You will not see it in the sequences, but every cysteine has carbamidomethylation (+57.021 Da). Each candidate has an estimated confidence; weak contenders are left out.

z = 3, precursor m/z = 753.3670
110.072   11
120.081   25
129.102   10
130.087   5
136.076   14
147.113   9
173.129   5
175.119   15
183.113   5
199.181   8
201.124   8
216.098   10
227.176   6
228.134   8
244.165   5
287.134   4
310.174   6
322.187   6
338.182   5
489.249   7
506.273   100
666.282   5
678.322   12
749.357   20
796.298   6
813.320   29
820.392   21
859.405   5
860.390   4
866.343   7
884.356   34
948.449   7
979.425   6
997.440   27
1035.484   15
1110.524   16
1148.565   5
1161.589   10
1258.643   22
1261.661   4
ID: EHGDLNM[Oxidation]AILLSQAAGDPSFR 99%
Calculated mass: 2257.0797 Da | Error: -0.2 ppm | Matched intensity: 82% | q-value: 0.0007 | Source protein: Nuclear pore complex protein Nup98-Nup96 (LOC118280944, A0A9R0F2A6) | Species: Spodoptera frugiperda | Order taken from the database: E1-N6, G16-D17, P18-S19
Marked peaks: {"110.072": "imm. H", "120.081": "imm. F", "173.129": "int. LS-CO", "175.119": "y1", "183.113": "int. LS-H2O", "199.181": "int. IL-CO", "201.124": "int. LS", "216.098": "int. SQ", "227.176": "int. IL", "228.134": "int. LN", "287.134": "int. SQA", "322.187": "y2", "489.249": "y4-NH3", "506.273": "y4", "666.282": "b6", "678.322": "y6", "749.357": "y7", "796.298": "b7-NH3", "813.320": "b7", "820.392": "y8", "866.343": "b8-H2O", "884.356": "b8", "948.449": "y9", "979.425": "b9-H2O", "997.440": "b9", "1035.484": "y10", "1110.524": "b10", "1148.565": "y11", "1261.661": "y12"}

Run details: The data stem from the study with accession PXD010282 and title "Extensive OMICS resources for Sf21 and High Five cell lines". Species listed for the study: Spodoptera frugiperda and Trichoplusia ni. Experimental condition: strain: Sf21; material: cells; extract: tryptic peptides, high pH reversed-phase prefractionated; method: MaxQuant Andromeda peak list, HCD FTMS. Protease used: trypsin. Charge deconvolution was applied to those fragments whose charge was readable.